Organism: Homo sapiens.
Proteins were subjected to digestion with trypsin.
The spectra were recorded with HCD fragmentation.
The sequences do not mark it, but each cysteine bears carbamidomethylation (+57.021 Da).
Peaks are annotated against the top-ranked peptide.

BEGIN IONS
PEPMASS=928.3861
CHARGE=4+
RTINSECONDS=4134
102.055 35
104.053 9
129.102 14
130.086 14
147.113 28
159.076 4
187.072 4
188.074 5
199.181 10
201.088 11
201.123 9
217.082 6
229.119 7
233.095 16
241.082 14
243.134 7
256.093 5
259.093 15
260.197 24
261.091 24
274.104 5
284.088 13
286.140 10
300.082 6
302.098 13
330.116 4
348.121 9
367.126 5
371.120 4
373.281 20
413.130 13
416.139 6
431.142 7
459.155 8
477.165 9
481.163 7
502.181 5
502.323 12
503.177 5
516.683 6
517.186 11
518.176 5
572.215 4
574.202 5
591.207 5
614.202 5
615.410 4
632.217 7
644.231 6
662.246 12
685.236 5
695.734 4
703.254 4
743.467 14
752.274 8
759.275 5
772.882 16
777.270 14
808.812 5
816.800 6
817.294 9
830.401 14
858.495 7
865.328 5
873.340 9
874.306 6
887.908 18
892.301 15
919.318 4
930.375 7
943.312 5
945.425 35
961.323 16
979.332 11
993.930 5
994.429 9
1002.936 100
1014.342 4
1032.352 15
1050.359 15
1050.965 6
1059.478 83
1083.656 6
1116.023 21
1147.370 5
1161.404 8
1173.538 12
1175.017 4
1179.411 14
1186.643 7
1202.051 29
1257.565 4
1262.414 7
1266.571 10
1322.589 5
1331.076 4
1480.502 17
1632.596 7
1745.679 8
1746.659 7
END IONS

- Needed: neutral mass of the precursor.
  3709.515 Da, the result of (m/z minus 1.00728) times 4.

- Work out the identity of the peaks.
  147.11 [y(1)], 260.20 [y(2)], 373.28 [y(3)], 502.32 [y(4)], 615.41 [y(5)], 743.47 [y(6)], 858.50 [y(7)], 1186.64 [y(10)], 772.88 [y(13)++], 830.40 [y(14)++], 887.91 [y(15)++], 945.43 [y(16)++], 1002.94 [y(17)++], 1059.48 [y(18)++], 1116.02 [y(19)++], 1173.54 [y(20)++], 1202.05 [y(21)++], 1266.57 [y(22)++], 1331.08 [y(23)++], 261.09 [b(2)], 348.12 [b(3)], 477.17 [b(4)], 591.21 [b(6)], 662.25 [b(7)], 777.27 [b(8)], 892.30 [b(9)], 979.33 [b(10)], 1050.36 [b(11)], 1179.41 [b(12)], 1480.50 [b(15)], 129.10 [y(1)-H2O], 130.09 [y(1)-NH3], 993.93 [y(17)-H2O++], 994.43 [y(17)-NH3++], 1050.97 [y(18)-NH3++], 1257.57 [y(22)-H2O++], 459.16 [b(4)-H2O], 644.23 [b(7)-H2O], 961.32 [b(10)-H2O], 1032.35 [b(11)-H2O], 1161.40 [b(12)-H2O], 233.10 [a(2)], 159.08 [int. SA], 187.07 [int. EG], 201.09 [int. AE], 201.12 [int. DL-CO], 217.08 [int. ES], 229.12 [int. DL], 241.08 [int. EE-H2O], 243.13 [int. LE], 256.09 [int. SEG-H2O], 259.09 [int. EE], 274.10 [int. SEG], 286.14 [int. GDL], 302.10 [int. ADD], 416.14 [int. GDDQ], 431.14 [int. EEGD], 102.06 [imm. E], 104.05 [imm. M]

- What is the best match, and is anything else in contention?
  MESEGGADDSAEEGDLLDDDDNEDRGDDQLELIK, confident

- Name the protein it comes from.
  Heterogeneous nuclear ribonucleoproteins C1/C2 (HNRNPC, P07910), residues 251 to 284.

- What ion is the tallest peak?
  The peak at m/z 1002.936 belongs to y(17)++, i.e. the last 17 residues (DDDDNEDRGDDQLELIK), charge 2+.

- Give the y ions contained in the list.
  y1, y2, y3, y4, y5, y6, y7, y10, y13, y14, y15, y16, y17, y18, y19, y20, y21, y22 and y23.

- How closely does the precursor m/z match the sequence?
  Calculated m/z: 928.3868; error: -0.7 ppm.